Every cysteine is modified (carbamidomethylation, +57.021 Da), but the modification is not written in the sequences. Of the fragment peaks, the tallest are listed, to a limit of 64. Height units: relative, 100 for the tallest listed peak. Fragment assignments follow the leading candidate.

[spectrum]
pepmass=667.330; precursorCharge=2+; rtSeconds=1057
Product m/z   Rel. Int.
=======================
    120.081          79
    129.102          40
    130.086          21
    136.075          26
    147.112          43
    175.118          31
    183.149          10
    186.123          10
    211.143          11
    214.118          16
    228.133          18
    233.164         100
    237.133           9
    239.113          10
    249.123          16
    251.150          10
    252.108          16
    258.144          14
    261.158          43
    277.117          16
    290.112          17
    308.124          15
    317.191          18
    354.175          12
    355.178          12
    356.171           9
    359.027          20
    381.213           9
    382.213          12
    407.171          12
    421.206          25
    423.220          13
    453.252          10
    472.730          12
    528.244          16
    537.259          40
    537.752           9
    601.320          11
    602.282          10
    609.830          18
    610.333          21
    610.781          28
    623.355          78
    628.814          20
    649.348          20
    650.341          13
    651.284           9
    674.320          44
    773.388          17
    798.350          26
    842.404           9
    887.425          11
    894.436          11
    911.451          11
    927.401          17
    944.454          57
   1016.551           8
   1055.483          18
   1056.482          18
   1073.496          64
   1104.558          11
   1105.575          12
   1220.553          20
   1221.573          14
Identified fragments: immonium F at 120.081, y1-H2O at 129.102, y1-NH3 at 130.086, y1 at 147.112, int. NV-CO at 186.123, int. NV at 214.118, a2 at 233.164, int. VH at 237.133, int. FQ[Deamidated]-CO at 249.123, int. HN at 252.108, y2-H2O at 258.144, b2 at 261.158, int. FQ[Deamidated] at 277.117, y3 at 423.220, y8²⁺ at 472.730, y9-H2O²⁺ at 528.244, y4 at 537.259, y10-NH3²⁺ at 602.282, y10²⁺ at 610.781, y5 at 674.320, y6 at 773.388, y7 at 887.425, y8 at 944.454, y9-H2O at 1055.483, y9-NH3 at 1056.482, y9 at 1073.496, y10 at 1220.553
Best hit: IFQ[Deamidated]GNVHNFEK
Certainty: near certain
Lower-ranked matches: nothing close
Explained intensity: 57%
Bond coverage: 9 of 10
Observed mass: 1332.645 Da
Residues whose order the peaks leave open: F9-E10

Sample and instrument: organism=Homo sapiens. Sample details: run type: fraction series; strain: HEK293; material: cells; dose: 1 mg peptide; fraction: 04. Cleavage enzyme: trypsin. Fragmentation was done with HCD.